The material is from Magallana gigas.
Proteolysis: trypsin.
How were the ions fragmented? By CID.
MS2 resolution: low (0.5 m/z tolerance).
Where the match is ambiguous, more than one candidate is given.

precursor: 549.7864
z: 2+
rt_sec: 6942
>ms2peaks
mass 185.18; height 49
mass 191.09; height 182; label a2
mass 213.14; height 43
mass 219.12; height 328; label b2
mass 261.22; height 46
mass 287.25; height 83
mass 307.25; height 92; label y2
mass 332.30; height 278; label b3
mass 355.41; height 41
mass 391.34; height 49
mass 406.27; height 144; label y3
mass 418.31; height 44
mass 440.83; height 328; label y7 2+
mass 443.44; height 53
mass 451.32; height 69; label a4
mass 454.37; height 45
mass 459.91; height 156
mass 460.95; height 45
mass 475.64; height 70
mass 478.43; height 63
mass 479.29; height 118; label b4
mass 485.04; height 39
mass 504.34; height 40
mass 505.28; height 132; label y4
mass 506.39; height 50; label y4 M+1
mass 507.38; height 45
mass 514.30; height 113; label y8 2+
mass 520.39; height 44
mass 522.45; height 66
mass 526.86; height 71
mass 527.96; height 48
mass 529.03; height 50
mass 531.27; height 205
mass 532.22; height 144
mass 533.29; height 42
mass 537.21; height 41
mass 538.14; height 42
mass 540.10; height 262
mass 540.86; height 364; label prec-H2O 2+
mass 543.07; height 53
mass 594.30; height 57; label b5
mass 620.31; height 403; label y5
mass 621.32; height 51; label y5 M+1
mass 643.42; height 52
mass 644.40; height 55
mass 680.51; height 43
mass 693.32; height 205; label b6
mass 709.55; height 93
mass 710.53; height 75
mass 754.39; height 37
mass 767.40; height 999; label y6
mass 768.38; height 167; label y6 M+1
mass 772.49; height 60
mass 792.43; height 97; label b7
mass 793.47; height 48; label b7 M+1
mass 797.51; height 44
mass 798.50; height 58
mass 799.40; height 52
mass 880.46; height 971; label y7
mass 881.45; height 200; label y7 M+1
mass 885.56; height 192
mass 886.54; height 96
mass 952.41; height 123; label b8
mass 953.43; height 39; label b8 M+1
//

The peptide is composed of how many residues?
Its length is 9 residues.

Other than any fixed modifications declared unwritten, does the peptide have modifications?
Yes, the peptide bears carbamidomethylation on C8.

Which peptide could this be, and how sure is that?
AFLFDVVC(+57.02)K 0.99